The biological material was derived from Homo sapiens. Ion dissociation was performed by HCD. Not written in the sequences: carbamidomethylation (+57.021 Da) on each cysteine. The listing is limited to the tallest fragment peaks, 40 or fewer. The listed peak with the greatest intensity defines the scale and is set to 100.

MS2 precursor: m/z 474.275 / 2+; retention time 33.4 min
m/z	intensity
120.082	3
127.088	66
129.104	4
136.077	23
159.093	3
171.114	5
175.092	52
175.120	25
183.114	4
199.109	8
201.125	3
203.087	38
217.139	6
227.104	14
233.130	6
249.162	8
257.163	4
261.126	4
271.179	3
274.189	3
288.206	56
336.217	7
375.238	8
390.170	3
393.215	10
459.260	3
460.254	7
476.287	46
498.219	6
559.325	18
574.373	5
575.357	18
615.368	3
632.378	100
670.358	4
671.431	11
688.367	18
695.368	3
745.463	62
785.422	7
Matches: {"AMLGVTTVR": "99%"}
Elemental formula: C40H74N12O12S | Intensity explained: 55% | Cleavages seen: 7 of 8 | Protein match: Rhomboid domain-containing protein 2 (RHBDD2, Q6NTF9) | Protein positions: 141-149 | Organism: Homo sapiens | Order not fixed by the main ion series: A1-M2
Peak identities:
175.12,y1 +R
274.19,y2 +V
375.24,y3 +T
476.29,y4 +T
575.36,y5 +V
632.38,y6 +G
745.46,y7 +L
203.09,b2 +AM
257.16,y2-NH3
459.26,y4-NH3
175.09,a2
171.11,int(LG)
183.11,int(VT-H2O)
201.13,int(VT)